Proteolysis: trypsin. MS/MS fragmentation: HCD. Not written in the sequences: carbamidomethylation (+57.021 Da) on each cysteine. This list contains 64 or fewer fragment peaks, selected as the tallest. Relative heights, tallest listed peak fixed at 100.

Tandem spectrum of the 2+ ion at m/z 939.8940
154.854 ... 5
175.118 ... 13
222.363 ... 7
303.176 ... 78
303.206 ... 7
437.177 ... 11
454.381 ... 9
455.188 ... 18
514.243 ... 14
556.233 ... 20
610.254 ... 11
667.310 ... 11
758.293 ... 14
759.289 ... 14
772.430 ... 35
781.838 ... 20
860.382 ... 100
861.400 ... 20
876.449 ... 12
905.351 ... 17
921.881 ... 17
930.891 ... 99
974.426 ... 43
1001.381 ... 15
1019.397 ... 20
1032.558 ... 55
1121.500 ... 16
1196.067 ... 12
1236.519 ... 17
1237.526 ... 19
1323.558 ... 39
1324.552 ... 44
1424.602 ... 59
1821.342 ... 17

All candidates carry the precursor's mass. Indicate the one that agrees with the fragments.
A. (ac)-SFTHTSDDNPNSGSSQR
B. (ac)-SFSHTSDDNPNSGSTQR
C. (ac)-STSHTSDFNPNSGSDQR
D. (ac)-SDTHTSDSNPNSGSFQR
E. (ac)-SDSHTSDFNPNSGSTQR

(ac)-STSHTSDFNPNSGSDQR, candidate C. b and y ion matches: 2 for A, 2 for B, 13 for C, 2 for D and 2 for E.

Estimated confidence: 99%
Peak annotations: y1 175.12, y2 303.18, y8 860.38, y9 974.43, y10 1121.50, y11 1236.52, y12 1323.56, y13 1424.60, b4 455.19, b5 556.23, b7 758.29, b8 905.35, b9 1019.40, y11-NH3²⁺ 610.25, b4-H2O 437.18, b9-H2O 1001.38, p-H2O²⁺ 930.89, y11 M+1 1237.53, y12 M+1 1324.55